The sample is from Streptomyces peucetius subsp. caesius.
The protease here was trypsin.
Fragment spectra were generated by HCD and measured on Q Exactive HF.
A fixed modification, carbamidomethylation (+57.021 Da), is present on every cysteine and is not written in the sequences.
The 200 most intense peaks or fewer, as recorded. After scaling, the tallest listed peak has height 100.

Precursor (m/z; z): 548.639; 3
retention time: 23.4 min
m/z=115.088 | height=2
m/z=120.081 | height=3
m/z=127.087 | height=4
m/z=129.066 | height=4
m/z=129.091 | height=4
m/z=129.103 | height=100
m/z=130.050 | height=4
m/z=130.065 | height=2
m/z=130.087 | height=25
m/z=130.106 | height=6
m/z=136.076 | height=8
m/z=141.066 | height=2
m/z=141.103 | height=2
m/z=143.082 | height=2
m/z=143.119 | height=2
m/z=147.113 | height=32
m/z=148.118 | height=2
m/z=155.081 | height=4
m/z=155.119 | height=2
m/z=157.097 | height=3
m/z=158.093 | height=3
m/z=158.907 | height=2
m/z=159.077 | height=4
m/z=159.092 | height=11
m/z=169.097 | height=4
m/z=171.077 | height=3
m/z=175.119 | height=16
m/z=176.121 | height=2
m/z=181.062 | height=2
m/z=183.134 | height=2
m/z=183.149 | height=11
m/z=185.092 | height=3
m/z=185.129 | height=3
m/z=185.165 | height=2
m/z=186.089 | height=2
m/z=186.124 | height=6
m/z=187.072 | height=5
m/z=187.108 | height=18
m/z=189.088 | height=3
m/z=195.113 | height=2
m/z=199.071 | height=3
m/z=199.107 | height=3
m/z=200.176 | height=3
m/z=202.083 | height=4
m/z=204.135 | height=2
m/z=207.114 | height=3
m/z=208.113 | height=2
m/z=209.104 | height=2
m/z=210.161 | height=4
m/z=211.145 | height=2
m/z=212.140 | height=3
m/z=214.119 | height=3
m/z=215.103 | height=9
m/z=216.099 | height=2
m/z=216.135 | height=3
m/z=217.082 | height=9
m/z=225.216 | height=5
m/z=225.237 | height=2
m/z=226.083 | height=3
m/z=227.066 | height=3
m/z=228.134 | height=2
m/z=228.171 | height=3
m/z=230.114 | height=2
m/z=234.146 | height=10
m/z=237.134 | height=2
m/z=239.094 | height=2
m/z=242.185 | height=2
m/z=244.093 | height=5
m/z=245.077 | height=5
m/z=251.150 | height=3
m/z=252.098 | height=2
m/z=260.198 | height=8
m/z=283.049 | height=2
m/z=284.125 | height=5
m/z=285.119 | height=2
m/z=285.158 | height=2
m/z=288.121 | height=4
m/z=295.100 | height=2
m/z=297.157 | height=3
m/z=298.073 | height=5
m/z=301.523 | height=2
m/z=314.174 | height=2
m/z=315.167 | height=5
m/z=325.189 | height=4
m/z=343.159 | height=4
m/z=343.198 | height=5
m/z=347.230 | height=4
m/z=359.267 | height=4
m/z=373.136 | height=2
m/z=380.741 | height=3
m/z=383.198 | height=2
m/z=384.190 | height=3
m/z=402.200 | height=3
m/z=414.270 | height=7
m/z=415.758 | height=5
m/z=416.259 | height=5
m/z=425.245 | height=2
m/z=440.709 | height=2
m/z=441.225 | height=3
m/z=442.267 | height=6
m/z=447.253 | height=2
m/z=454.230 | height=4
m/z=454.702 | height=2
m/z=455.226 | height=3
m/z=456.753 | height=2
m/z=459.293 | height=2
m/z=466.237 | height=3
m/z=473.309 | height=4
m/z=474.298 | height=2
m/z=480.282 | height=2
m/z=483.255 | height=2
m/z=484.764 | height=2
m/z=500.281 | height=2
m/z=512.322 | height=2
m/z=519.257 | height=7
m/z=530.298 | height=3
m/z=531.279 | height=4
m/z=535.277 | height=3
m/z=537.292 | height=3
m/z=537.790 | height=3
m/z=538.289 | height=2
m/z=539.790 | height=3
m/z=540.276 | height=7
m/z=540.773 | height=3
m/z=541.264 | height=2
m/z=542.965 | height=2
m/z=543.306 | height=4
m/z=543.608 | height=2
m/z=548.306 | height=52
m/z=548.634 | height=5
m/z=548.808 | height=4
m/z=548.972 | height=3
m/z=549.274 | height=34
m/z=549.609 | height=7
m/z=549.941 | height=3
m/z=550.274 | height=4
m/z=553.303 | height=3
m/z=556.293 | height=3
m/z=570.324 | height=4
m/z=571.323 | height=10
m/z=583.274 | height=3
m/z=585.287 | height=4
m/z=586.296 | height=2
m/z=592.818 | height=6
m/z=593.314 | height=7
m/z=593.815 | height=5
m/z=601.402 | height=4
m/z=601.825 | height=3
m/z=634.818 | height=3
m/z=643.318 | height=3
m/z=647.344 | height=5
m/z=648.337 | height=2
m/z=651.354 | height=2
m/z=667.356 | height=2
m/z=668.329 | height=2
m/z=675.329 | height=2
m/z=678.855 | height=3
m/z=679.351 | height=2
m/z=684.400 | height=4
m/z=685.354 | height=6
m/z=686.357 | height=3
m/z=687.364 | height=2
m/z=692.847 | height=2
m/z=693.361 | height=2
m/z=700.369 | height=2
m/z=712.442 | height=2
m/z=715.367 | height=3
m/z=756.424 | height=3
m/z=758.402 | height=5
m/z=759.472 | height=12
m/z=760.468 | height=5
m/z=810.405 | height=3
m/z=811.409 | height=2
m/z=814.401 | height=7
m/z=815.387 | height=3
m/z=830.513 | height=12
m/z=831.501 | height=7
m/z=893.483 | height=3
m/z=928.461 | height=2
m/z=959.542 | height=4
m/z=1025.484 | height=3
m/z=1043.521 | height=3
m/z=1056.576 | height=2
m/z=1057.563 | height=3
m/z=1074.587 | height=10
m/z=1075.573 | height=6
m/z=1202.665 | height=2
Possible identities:
#1 KVDVQN[Deamidated]EAGTKNVIK (0.99)
Modified residues: deamidation on N6
Elemental formula: C70H122N20O25
Neutral mass: 1642.895 Da
Fragment assignments: 129.103 y1-H2O, 130.087 y1-NH3, 147.113 y1, 148.118 y1+i, 200.176 a2, 210.161 b2-H2O, 211.145 b2-NH3, 228.171 b2, 230.114 AGT internal, 242.185 y2-H2O, 260.198 y2, 314.174 VDV internal, 325.189 b3-H2O, 343.198 b3, 359.267 y3, 373.136 QN[Deamidated]E internal, 414.270 a4, 415.758 y8²⁺, 416.259 y8²⁺+i, 425.245 b4-NH3, 442.267 b4, 473.309 y4, 480.282 y9²⁺, 537.790 y10²⁺, 538.289 y10²⁺+i, 542.965 parent-NH3³⁺, 553.303 b5-NH3, 570.324 b5, 592.818 y11-H2O²⁺, 593.314 y11-NH3²⁺, 593.815 y11-NH3²⁺+i, 601.402 y5, 601.825 y11²⁺, 634.818 b12-NH3²⁺, 643.318 b12²⁺, 651.354 y12²⁺, 668.329 b6-NH3, 685.354 b6, 686.357 b6+i, 687.364 b6+2i, 692.847 b13²⁺, 700.369 y13-NH3²⁺, 758.402 y14²⁺, 759.472 y7, 814.401 b7, 830.513 y8, 959.542 y9, 1025.484 b10-H2O, 1056.576 y10-H2O, 1057.563 y10-NH3, 1074.587 y10